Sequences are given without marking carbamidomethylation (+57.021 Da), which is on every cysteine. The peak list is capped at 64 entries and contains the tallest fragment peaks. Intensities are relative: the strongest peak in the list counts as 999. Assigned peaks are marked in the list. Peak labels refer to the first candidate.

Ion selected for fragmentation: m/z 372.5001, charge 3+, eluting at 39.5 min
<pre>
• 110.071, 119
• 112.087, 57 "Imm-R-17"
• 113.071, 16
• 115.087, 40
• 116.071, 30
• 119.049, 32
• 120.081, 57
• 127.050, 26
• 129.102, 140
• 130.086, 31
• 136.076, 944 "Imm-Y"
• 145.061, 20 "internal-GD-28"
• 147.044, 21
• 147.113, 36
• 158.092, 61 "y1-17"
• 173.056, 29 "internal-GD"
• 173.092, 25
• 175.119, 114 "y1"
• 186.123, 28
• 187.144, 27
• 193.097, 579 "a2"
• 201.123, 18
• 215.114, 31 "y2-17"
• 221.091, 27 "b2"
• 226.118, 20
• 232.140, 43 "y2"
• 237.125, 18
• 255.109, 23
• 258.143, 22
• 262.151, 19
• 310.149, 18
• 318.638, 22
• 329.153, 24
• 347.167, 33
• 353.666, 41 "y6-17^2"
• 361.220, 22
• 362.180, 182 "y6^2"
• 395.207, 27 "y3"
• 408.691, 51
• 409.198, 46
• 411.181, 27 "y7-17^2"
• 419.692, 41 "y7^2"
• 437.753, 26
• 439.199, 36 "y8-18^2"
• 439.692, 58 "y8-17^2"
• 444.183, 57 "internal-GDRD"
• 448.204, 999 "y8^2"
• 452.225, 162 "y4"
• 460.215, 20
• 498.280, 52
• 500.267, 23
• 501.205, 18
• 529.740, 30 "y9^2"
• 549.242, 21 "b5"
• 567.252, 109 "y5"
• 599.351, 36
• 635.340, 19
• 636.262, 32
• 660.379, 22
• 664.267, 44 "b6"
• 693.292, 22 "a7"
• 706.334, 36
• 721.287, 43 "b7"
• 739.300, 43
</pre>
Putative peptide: GYGDRDGYGR, high
Mods: none
Elemental formula: C46H66N16O17
Theoretical neutral mass: 1114.4792 Da
Error: -0.6 ppm
Explained intensity: 75%
Bonds covered: 9 of 9
Order taken from the database: none

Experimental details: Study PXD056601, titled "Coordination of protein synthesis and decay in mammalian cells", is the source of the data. The sample comes from Mus musculus. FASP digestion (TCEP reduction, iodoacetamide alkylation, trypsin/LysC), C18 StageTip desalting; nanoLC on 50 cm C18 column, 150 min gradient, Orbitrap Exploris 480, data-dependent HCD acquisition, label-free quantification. The digestion used trypsin. Setup: Orbitrap Exploris 480, HCD.